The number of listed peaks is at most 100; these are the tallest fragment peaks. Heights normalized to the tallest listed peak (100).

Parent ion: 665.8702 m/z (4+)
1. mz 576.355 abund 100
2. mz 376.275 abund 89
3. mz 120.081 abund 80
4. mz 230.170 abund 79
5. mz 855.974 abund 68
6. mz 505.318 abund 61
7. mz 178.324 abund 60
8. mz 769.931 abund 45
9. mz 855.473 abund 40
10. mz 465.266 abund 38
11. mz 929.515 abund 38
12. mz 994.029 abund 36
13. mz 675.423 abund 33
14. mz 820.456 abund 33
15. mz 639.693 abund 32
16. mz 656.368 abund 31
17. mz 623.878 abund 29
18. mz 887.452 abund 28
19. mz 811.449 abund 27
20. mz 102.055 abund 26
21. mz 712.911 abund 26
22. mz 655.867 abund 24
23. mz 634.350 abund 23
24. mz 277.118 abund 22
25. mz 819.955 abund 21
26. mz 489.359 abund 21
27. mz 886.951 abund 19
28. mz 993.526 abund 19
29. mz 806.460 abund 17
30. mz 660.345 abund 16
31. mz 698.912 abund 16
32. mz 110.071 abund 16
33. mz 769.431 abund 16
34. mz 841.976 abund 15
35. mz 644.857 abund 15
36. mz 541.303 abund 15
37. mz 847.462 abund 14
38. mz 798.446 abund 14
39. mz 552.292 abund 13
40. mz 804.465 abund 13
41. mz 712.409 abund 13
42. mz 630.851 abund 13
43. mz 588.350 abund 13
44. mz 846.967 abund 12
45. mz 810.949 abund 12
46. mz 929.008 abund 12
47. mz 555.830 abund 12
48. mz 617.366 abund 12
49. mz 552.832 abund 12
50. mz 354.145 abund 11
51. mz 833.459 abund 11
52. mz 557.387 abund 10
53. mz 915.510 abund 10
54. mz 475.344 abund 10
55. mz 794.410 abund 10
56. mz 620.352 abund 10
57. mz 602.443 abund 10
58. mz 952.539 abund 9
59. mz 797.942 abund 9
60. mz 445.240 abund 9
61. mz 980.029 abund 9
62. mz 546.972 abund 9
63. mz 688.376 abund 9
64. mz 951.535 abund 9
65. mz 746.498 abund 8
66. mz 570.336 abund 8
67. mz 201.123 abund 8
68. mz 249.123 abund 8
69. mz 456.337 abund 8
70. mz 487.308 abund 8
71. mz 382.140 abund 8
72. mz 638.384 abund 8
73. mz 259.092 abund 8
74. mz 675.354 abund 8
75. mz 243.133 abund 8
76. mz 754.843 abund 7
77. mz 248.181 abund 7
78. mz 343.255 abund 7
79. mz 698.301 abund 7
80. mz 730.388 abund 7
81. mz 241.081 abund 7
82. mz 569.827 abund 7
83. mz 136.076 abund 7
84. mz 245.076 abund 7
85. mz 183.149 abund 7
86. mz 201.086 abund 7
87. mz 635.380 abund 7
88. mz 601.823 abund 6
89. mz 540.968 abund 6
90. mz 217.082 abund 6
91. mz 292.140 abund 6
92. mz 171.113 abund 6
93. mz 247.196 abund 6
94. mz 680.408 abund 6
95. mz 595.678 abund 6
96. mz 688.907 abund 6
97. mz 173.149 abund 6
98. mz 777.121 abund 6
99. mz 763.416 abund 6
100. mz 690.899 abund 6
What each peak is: {"y3": 576.355, "y1": 376.275, "immonium F": 120.081, "intact tag": 230.170, "b13 2+ isotope": 855.974, "y2": 505.318, "b13 2+": 855.473, "b5 2+": 465.266, "b15 2+ isotope": 994.029, "y4": 675.423, "b12 2+ isotope": 820.456, "b9 2+ isotope": 656.368, "immonium E": 102.055, "b9 2+": 655.867, "b12 2+": 819.955, "b15 2+": 993.526, "b11 2+": 769.431, "b13-NH3 2+ isotope": 847.462, "y5": 804.465, "b10 2+": 712.409, "b13-NH3 2+": 846.967, "b12-H2O 2+": 810.949, "b14 2+": 929.008, "y6 isotope": 952.539, "b12 3+": 546.972, "y6": 951.535, "b7 2+": 570.336, "y2-H2O": 487.308, "b1": 343.255}
Likeliest peptide: [TMT6plex]-LRK[Lactyl]DDPIGNLNTAFEVAEK[TMT6plex] (prob. 0.65); or none of these (prob. 0.35)
Precursor neutral mass: 2659.452 Da

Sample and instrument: Species of origin: Mus musculus. Sample details: strain: C57BL/6J; material: quadriceps muscle; extract: TiO2 phosphopeptide enrichment (acetyl-lysine flow-through); sex: female; mixed groups: young, aged, aged + Corylin, pooled reference. The digest was prepared with trypsin. Mass spectrometer used: Orbitrap Fusion Lumos.